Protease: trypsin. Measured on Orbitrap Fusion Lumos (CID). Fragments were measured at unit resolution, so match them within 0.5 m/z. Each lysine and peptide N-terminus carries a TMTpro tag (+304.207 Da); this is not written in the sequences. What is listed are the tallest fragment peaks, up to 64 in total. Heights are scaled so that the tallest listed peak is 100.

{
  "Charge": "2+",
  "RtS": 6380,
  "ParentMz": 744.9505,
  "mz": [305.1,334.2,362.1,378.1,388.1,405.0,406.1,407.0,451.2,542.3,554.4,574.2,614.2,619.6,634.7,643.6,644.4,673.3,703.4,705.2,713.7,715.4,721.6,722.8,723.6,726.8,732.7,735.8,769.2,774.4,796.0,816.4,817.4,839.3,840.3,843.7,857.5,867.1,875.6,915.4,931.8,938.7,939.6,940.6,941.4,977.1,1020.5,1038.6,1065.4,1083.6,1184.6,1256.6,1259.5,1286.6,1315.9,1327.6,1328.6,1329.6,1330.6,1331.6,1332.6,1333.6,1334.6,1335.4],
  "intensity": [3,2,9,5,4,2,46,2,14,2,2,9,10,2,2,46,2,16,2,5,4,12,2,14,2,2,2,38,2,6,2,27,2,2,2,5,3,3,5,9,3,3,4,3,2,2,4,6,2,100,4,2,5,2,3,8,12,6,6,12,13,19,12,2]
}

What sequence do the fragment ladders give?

The uncharged mass of the precursor at m/z 744.9505 (2+) is 1487.886 Da.

y series, C-terminal residue first, counted from water plus a proton (19.018):
y1 451.2: +432.2 = K(+304.21)
y2 614.2: +163.0 = Y
y3 715.4: +101.2 = T
y4 816.4: +101.0 = T
y5 915.4: +99.0 = V
y7 1083.6: +168.2 = a mass that would fit A + P
Spacing between the final y ion and MH+: 405.3 = T with the terminal +304.21

Reading the b ions from the N-terminus, with a proton (1.007) as the start:
b1 406.1: +405.1 = T with the terminal +304.21
b3 574.2: +168.1 = a mass that would fit A + P
b4 673.3: +99.1 = V
b5 774.4: +101.1 = T
b6 875.6: +101.2 = T
b7 1038.6: +163.0 = Y
Last b ion to whole peptide (MH+, less water): 432.3 = K(+304.21)

Putting the steps together: T[168.1 Da]VTTYK. This is not a full sequence.

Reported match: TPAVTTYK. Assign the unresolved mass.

168.1 Da is PA, whose residues add up to 168.090.
Its calculated mass is 1487.884 Da, and the precursor gives 1487.886.

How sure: confident
Labelled peaks:
378.1 a1
406.1 b1
407.0 b1 iso1
451.2 y1
542.3 y7²⁺
574.2 b3
614.2 y2
673.3 b4
715.4 y3
735.8 precursor-H2O²⁺
774.4 b5
816.4 y4
817.4 y4 iso1
857.5 b6-H2O
875.6 b6
915.4 y5
1020.5 b7-H2O
1038.6 b7
1083.6 y7